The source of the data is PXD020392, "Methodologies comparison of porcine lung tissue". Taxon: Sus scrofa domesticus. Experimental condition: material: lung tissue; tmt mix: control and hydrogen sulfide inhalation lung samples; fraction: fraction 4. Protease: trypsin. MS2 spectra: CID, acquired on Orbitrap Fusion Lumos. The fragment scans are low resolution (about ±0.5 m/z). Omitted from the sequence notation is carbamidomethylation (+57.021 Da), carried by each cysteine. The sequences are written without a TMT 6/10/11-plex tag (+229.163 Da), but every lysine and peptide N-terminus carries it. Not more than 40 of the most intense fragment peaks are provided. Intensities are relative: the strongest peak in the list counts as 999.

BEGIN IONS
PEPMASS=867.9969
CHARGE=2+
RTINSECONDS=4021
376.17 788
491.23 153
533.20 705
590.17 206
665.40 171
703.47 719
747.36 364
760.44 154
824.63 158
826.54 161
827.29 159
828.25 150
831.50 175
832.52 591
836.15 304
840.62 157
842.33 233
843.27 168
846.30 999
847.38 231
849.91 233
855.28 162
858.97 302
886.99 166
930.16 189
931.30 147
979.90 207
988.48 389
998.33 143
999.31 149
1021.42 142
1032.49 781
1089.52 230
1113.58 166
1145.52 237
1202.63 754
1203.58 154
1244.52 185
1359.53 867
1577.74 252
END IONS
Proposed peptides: {"TSDLTLGDIVDK": 0.99}
Modifications: only the fixed ones | Chemical formula: C70[13C]8H133N15[15N]2O26 | Calculated mass: 1733.9817 Da | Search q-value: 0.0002 | Measured neutral mass: 1733.979 Da
Peak identities: y1 at 376.17, y2 at 491.23, b3 at 533.20, y3 at 590.17, y4 at 703.47, b5 at 747.36, b6-H2O at 842.33, p-H2O 2+ at 858.97, y7 at 988.48, b8 at 1032.49, y8 at 1089.52, b9 at 1145.52, y9 at 1202.63, y9 M+1 at 1203.58, b10 at 1244.52, b11 at 1359.53